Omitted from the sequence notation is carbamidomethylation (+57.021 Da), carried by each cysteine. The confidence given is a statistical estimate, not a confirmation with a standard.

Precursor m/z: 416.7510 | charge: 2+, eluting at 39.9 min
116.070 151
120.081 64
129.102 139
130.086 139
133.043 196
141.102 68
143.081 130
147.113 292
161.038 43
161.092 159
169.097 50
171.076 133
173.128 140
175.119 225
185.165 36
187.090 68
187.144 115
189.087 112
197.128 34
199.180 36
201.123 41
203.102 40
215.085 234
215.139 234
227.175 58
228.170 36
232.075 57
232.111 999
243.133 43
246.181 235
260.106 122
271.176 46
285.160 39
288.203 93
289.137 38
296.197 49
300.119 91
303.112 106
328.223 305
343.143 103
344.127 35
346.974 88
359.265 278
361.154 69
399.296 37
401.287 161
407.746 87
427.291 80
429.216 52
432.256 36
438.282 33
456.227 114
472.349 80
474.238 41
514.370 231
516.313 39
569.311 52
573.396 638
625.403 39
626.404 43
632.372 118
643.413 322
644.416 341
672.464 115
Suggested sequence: CVTILVK
Confidence in the match: 99%
Other contenders: none found
Modifications: only the fixed ones; Share of listed intensity explained: 57%; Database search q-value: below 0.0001; Protein: Small subunit processome component 20 homolog (UTP20, O75691); Residues: 2186-2192; Taxon: Homo sapiens; Order not shown by the fragments: none
Marked peaks:
116.070 151 ?
120.081 64 ?
129.102 139 y1-H2O
130.086 139 y1-NH3
133.043 196 a1
141.102 68 ?
143.081 130 ?
147.113 292 y1
161.038 43 ?
161.092 159 ?
169.097 50 ?
171.076 133 ?
173.128 140 internal VT-CO
175.119 225 ?
185.165 36 ?
187.090 68 ?
187.144 115 internal TI-CO
189.087 112 ?
197.128 34 internal TI-H2O
199.180 36 internal IL-CO
201.123 41 internal VT
203.102 40 ?
215.085 234 ?
215.139 234 internal TI
227.175 58 internal IL
228.170 36 y2-H2O
232.075 57 ?
232.111 999 a2
243.133 43 ?
246.181 235 y2
260.106 122 b2
271.176 46 ?
285.160 39 ?
288.203 93 ?
289.137 38 ?
296.197 49 ?
300.119 91 ?
303.112 106 ?
328.223 305 y6-NH3++
343.143 103 b3-H2O
344.127 35 ?
346.974 88 ?
359.265 278 y3
361.154 69 b3
399.296 37 ?
401.287 161 ?
407.746 87 p-H2O++
427.291 80 internal VTIL
429.216 52 ?
432.256 36 ?
438.282 33 ?
456.227 114 b4-H2O
472.349 80 y4
474.238 41 b4
514.370 231 ?
516.313 39 ?
569.311 52 b5-H2O
573.396 638 y5
625.403 39 ?
626.404 43 ?
632.372 118 ?
643.413 322 ?
644.416 341 ?
672.464 115 y6

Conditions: The sample material stems from Homo sapiens. Sample details: strain: U2OS; material: cells; genotype: overexpression of TMEM55B-GFP; extract: GFP immunoprecipitation, gel bands. Protease used: trypsin. Instrument used: Orbitrap Fusion Lumos. Fragmentation used: HCD.